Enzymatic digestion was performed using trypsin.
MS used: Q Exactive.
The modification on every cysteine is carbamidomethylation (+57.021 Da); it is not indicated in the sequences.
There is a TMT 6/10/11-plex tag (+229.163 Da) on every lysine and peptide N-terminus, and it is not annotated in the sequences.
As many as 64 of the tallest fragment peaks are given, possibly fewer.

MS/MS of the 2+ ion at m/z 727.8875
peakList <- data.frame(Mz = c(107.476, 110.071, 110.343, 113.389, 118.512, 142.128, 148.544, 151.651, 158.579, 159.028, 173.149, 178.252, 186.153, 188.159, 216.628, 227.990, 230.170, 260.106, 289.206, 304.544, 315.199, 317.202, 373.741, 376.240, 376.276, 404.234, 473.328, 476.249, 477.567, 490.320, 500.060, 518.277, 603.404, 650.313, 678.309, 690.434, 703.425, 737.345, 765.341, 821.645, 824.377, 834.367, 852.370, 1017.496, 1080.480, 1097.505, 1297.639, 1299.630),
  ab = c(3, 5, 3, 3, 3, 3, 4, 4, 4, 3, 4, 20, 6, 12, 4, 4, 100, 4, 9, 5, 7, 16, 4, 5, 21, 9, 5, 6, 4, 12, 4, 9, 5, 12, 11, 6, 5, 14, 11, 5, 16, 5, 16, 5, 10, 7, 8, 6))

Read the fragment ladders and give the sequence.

For the precursor at m/z 727.8875 in charge state 2+, the neutral mass is 1453.760 Da.

The y ions, taken from the C-terminus, build up from water plus a proton (19.018):
y1 376.276: +357.258 = K(+229.16)
y2 490.320: +114.044 = N
y3 603.404: +113.084 = L/I
y4 690.434: +87.030 = S
MH+ minus the last y ion: 764.33 = an open gap

b fragments, read from the N-terminus, starting with one proton (1.007):
b1 317.202: +316.195 = S with the terminal +229.16
b2 404.234: +87.032 = S
b3 518.277: +114.043 = N
b4 678.309: +160.032 = C(+57.02)
b5 765.341: +87.032 = S
b6 852.370: +87.029 = S
From the end of the b ladder to the whole peptide (MH+, less water): 584.39 = an open gap

The assignment is SSNCSSLNK, and calculation gives its mass as 1453.760 Da. The steps do not tell L from I, so the letters chosen there are not shown by the ladders.

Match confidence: 99%
Fragment ions: 230.170 (whole tag), 289.206 (a1), 317.202 (b1), 376.240 (a2), 376.276 (y1), 404.234 (b2), 490.320 (y2), 518.277 (b3), 603.404 (y3), 650.313 (a4), 678.309 (b4), 690.434 (y4), 737.345 (a5), 765.341 (b5), 824.377 (a6), 834.367 (b6-H2O), 852.370 (b6)